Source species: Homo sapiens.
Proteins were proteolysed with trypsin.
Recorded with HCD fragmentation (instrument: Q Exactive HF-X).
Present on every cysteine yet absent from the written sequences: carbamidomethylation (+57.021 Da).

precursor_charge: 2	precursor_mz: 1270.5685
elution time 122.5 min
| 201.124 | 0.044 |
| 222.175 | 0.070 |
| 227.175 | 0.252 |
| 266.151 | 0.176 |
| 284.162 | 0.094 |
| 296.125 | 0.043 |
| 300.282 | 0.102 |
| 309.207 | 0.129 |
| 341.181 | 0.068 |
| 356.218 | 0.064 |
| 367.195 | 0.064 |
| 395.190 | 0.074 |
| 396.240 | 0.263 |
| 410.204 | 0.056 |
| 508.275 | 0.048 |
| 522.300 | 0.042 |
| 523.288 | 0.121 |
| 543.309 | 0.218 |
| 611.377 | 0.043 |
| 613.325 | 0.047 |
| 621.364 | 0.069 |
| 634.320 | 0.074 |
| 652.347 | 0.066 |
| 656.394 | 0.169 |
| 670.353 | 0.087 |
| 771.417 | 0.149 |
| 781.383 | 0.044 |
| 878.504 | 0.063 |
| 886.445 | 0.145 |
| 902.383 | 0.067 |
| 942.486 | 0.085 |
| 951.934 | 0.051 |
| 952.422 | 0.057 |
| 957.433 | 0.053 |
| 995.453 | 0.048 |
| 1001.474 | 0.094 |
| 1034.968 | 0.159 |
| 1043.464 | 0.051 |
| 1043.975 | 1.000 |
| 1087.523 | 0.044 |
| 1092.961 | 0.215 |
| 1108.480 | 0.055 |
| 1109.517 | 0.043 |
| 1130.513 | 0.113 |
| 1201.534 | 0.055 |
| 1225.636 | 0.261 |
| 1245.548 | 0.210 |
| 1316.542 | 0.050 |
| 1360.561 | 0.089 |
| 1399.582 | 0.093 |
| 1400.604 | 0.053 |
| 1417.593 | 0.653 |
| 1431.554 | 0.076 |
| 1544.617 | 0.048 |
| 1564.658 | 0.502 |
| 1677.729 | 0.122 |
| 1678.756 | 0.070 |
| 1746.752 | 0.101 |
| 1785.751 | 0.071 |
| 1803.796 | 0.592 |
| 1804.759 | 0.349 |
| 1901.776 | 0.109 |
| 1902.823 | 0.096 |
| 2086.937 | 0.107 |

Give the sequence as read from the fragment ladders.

The uncharged mass of the precursor at m/z 1270.5685 (2+) is 2539.122 Da.

The y series is read from the C-terminus and starts from water plus a proton (19.018):
y ion 222.175: +203.157 = unidentified residues
y ion 309.207: +87.032 = S
y ion 396.240: +87.033 = S
y ion 543.309: +147.069 = F
y ion 656.394: +113.085 = L/I
y ion 771.417: +115.023 = D
y ion 886.445: +115.028 = D
y ion 1001.474: +115.029 = D
y ion 1130.513: +129.039 = E
y ion 1245.548: +115.035 = D
y ion 1360.561: +115.013 = D
y ion 1417.593: +57.032 = G
y ion 1564.658: +147.065 = F
y ion 1677.729: +113.071 = L/I
Delta (MH+ - last y): 862.40 = unidentified residues

From a start of one proton (1.007), the b ions read from the N-terminal end:
b2 227.175: +226.168 = maybe L/I + L/I
b3 356.218: +129.043 = E

From b 356.218, y 1677.729 and the neutral mass: 507.19 = unidentified residues

Result: <226.168>E<507.19>LFGDDEDDDLFSS<203.157>, incomplete where a mass is shown. Read L as L or I.

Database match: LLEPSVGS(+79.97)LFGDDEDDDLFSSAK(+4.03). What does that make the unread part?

LL accounts for the 226.168 gap (calc. 226.168).
PSVGS(+79.97) accounts for the 507.19 gap (calc. 507.173).
AK(+4.03) accounts for the 203.157 gap (calc. 203.157).
The whole peptide comes to 2539.119 Da, against 2539.122 measured.

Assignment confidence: 98%
Peak identities: 222.175 [y2], 227.175 [b2], 266.151 [internal PSV-H2O], 284.162 [internal PSV], 309.207 [y3], 341.181 [internal PSVG], 356.218 [b3], 396.240 [y4], 543.309 [y5], 621.364 [b6-H2O], 656.394 [y6], 771.417 [y7], 878.504 [b9-H3PO4], 886.445 [y8], 951.934 [y18-H3PO4^2], 995.453 [y19-H3PO4^2], 1001.474 [y9], 1043.975 [y20-H3PO4^2], 1092.961 [y20^2], 1130.513 [y10], 1245.548 [y11], 1360.561 [y12], 1399.582 [y13-H2O], 1417.593 [y13], 1564.658 [y14], 1677.729 [y15], 1746.752 [y16-H3PO4], 1803.796 [y17-H3PO4], 1901.776 [y17], 2086.937 [y20-H3PO4]